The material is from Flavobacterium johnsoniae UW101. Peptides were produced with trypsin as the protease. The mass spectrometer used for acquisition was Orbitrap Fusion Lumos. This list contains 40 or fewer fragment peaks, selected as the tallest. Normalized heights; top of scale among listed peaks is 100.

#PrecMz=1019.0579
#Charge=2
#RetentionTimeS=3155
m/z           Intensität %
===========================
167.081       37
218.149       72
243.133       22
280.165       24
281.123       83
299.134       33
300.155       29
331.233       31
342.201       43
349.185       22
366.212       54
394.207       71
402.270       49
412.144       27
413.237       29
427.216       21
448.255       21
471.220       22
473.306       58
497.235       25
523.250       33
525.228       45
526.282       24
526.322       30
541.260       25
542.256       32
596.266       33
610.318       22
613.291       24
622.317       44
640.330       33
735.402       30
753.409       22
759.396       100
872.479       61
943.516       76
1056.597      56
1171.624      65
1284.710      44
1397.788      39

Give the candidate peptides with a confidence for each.
#1 GGPSIEVLLDLALGNDAAIAK (high, 99%)

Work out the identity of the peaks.
mz,ion
218.149,y_2
331.233,y_3
402.270,y_4
473.306,y_5
759.396,y_8
872.479,y_9
943.516,y_10
1056.597,y_11
1171.624,y_12
1284.710,y_13
1397.788,y_14
299.134,b_4
541.260,b_6
640.330,b_7
753.409,b_8
281.123,b_4-H2O
394.207,b_5-H2O
523.250,b_6-H2O
622.317,b_7-H2O
735.402,b_8-H2O
243.133,int(IE)
300.155,int(DLA)
342.201,int(IEV)
413.237,int(LDLA)
427.216,int(PSIE)
526.282,int(PSIEV)

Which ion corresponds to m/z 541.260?
It is b_6 at m/z 541.260: the first 6 residues (GGPSIE), charge 1+.

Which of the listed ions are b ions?
b4, b6, b7 and b8.

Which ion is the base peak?
At m/z 759.396 the ion is y_8, which denotes the last 8 residues (GNDAAIAK), charge 1+.